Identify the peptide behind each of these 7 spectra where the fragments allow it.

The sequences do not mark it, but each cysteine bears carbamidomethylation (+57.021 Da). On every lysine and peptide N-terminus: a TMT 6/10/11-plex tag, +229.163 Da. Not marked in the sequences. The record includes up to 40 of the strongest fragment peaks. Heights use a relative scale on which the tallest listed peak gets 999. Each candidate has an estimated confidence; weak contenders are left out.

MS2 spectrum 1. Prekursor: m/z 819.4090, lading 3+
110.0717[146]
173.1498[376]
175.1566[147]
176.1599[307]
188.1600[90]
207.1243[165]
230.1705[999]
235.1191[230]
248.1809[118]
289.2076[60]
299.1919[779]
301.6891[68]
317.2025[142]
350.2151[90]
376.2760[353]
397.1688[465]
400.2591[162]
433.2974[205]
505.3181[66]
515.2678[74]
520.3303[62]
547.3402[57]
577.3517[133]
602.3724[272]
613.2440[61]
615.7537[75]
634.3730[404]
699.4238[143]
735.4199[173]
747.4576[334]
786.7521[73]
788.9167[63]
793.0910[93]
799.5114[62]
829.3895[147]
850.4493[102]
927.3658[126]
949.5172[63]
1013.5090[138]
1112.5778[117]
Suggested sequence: S(+79.97)PASIDRQNTQSDIGGSGK
ID confidence: 80%
Competing matches: SPAS(+79.97)IDRQNTQSDIGGSGK - 15%
Localization is not certain.
Organism: Homo sapiens
Identified fragments (first sequence): 376.2760 = y1; 433.2974 = y2; 520.3303 = y3; 577.3517 = y4; 634.3730 = y5; 747.4576 = y6; 949.5172 = y8; 788.9167 = y13++; 397.1688 = b1; 786.7521 = parent-H3PO4+++; 230.1705 = tag ion

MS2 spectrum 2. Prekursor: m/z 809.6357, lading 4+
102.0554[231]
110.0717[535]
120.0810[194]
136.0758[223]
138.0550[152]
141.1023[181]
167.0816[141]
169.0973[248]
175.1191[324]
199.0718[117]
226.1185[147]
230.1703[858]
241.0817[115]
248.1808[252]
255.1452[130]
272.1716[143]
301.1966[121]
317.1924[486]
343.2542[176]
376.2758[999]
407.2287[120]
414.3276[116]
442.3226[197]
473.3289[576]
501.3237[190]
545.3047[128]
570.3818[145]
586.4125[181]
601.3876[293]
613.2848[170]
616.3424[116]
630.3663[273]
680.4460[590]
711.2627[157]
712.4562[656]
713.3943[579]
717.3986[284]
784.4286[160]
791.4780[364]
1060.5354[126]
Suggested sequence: no peptide assigned

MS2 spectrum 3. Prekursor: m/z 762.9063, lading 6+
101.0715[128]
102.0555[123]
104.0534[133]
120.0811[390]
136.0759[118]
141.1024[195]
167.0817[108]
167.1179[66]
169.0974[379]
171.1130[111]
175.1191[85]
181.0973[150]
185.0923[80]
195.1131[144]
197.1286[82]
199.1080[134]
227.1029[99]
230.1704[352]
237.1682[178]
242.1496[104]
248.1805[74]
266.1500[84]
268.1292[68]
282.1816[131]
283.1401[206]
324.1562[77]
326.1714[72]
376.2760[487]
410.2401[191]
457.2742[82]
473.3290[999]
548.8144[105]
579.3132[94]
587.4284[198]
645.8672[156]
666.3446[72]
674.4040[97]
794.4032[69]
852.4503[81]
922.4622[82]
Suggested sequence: unassigned

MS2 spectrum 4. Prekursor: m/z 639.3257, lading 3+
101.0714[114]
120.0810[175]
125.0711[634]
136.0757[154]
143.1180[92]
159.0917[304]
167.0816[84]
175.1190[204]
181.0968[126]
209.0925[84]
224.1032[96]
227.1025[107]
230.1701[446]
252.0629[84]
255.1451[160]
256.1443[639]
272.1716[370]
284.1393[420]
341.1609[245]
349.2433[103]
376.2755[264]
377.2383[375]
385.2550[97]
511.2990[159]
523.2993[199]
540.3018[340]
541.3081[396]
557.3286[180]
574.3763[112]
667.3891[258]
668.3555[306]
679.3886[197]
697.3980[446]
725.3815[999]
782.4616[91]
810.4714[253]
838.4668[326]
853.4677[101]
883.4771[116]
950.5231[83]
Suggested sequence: FYQGLPWGVSS(+79.97)LPR
ID confidence: 55%
Competing matches: FYQGLPWGVS(+79.97)SLPR - 40%
Localization is not certain.
Organism: Homo sapiens
Identified fragments (first sequence): 175.1190 = y1; 272.1716 = y2; 385.2550 = y3; 377.2383 = b1; 540.3018 = b2; 668.3555 = b3; 725.3815 = b4; 838.4668 = b5; 255.1451 = y2-NH3; 541.3081 = y5-H3PO4; 697.3980 = y7-H3PO4; 883.4771 = y8-H3PO4; 349.2433 = a1; 810.4714 = a5; 256.1443 = internal PW-CO; 284.1393 = internal PW; 341.1609 = internal PWG; 101.0714 = immonium Q; 120.0810 = immonium F; 136.0757 = immonium Y; 159.0917 = immonium W; 230.1701 = tag ion

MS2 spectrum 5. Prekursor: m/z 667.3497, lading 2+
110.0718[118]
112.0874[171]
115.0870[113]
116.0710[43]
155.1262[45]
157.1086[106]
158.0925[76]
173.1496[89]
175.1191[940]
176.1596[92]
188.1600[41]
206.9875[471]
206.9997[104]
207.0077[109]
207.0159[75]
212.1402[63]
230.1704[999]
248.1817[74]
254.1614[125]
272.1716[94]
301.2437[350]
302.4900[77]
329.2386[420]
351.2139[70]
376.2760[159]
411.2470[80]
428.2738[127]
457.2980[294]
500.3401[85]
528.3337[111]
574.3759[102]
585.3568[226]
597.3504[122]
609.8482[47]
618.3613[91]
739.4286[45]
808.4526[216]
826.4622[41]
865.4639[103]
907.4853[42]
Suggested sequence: no reliable match

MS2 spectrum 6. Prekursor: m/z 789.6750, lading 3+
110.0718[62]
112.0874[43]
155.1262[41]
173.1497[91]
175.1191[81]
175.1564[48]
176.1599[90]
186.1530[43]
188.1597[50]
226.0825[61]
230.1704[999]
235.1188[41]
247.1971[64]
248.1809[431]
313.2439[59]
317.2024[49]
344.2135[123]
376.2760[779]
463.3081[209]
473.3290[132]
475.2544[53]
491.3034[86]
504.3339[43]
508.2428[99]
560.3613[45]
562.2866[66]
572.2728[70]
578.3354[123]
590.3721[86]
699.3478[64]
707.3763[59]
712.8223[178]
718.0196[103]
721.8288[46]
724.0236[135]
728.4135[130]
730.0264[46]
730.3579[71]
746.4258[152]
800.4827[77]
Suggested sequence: unidentified

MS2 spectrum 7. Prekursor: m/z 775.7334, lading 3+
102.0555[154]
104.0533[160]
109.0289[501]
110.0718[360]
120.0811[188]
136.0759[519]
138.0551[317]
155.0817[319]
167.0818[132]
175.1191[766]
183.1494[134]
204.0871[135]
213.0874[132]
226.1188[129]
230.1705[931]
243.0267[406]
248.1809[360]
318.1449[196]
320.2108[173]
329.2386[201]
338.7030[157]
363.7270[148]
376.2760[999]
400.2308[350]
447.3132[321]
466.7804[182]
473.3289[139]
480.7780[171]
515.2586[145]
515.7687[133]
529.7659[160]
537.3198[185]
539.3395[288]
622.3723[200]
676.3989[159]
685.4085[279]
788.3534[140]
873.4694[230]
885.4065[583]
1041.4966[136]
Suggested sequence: ARLS(+79.97)SAYLLGVPGSEQPDR
ID confidence: 80%
Competing matches: ARLSS(+79.97)AYLLGVPGSEQPDR - 20%
Localization is not certain.
Organism: Homo sapiens
Identified fragments (first sequence): 175.1191 = y1; 515.2586 = y4; 788.3534 = y7; 885.4065 = y8; 1041.4966 = y10; 529.7659 = b7++; 320.2108 = b4-H3PO4++; 363.7270 = b5-H3PO4++; 480.7780 = b7-H3PO4++; 537.3198 = b8-H3PO4++; 622.3723 = b10-H3PO4++; 102.0555 = immonium E; 136.0759 = immonium Y; 230.1705 = tag ion

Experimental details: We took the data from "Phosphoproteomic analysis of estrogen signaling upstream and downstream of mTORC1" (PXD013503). Source organism: Homo sapiens. Cells digested with trypsin, TMT-labelled, phosphopeptide-enriched and fractionated; LC-MS/MS on a Q Exactive. Acquisition instrument: Q Exactive.